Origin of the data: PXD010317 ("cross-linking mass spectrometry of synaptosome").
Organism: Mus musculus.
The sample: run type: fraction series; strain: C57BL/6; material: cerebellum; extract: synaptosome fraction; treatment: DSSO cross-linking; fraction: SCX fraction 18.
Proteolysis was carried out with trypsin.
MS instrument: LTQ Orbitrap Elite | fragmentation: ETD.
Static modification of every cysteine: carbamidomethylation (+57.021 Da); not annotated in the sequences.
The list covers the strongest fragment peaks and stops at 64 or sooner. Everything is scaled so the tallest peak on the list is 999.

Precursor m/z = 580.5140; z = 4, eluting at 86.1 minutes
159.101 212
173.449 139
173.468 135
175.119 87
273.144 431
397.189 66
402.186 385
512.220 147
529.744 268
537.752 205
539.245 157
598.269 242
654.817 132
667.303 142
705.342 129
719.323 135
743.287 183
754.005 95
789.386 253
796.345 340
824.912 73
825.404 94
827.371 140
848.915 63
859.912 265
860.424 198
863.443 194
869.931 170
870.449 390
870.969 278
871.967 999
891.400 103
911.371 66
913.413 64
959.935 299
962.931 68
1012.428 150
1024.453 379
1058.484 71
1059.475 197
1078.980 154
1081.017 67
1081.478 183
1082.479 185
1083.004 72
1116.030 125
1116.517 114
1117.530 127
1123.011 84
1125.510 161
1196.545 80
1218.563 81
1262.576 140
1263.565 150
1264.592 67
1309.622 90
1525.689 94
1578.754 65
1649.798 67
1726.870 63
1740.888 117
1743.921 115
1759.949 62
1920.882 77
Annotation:
175.119	y_1 +R
159.101	z_1 +R
273.144	z_2 +N
402.186	z_3 +E
539.245	z_4 +H
667.303	z_5 +Q
796.345	z_6 +E
1058.484	z_8 +VY
529.744	z_8²⁺
598.269	z_9²⁺ +H
654.817	z_10²⁺ +I
705.342	z_11²⁺ +T
789.386	z_13²⁺ +AP
824.912	z_14²⁺ +A
719.323	z_18³⁺
397.189	c_3 +FTM
512.220	c_4 +D
743.287	c_6 +CA
911.371	c_8 +AP
1012.428	c_9 +T
1125.510	c_10 +I
1262.576	c_11 +H
827.371	c_14²⁺ +VYE
891.400	c_15²⁺ +Q
959.935	c_16²⁺ +H
1024.453	c_17²⁺ +E
1081.478	c_18²⁺ +N
1196.545	z_9+H
1649.798	z_14+H
Ranking:
1) FTMDCAAPTIHVYEQHENR [confident]
Modified residues: only the fixed ones; Calculated mass: 2318.0208 Da; Precursor error: +2.6 ppm; Explained intensity: 49%; Precursor neutral mass: 2318.027 Da